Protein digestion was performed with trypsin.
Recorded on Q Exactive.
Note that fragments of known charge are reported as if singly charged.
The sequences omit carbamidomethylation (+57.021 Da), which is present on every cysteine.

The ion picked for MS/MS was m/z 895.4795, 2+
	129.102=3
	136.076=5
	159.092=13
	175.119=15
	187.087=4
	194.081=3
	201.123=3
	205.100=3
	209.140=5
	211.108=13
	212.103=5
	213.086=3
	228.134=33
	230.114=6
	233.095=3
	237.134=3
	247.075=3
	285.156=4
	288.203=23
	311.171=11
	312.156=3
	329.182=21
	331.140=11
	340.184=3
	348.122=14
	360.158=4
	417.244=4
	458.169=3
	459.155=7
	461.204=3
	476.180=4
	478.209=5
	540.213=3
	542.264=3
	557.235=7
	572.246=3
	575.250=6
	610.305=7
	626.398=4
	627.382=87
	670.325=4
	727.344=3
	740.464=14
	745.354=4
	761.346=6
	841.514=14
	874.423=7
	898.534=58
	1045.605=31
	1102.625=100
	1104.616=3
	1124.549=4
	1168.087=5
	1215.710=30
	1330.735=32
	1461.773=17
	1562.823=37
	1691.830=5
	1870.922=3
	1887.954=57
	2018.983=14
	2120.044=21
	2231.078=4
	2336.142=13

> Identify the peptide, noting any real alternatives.
VQTMDLGFGTIPLEIR (0.99)

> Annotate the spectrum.
y(10)	1102.63
y(5)	627.38
y(8)	898.53
y(14)	1562.82
b(2)	228.13
y(12)	1330.74
y(9)	1045.61
y(11)	1215.71
y(2)	288.20
b(3)	329.18
y(13)	1461.77
y(1)	175.12
y(6)	740.46
int TMD	348.12
y(7)	841.51
b(2)-17	211.11
b(3)-18	311.17
b(5)-18	557.24
b(5)	575.25
int QT	230.11
int QT-18	212.10
y(3)	417.24
int QTMD	476.18
int MDL	360.16
b(6)-18	670.33
b(7)	745.35
int PLE	340.18
int TM	233.10
b(3)-17	312.16
b(7)-18	727.34
int TM-28	205.10
int TMDL	461.20
int MD	247.08

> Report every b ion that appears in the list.
b2, b3, b5 and b7.

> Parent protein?
Methanethiol oxidase (NEMVEDRAFT_v1g105540, A7S5L3), residues 233 to 248.

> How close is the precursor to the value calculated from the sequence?
The calculated m/z comes out at 895.4795, for an error of 0.0 ppm.

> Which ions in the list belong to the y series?
y1, y2, y3, y5, y6, y7, y8, y9, y10, y11, y12, y13 and y14.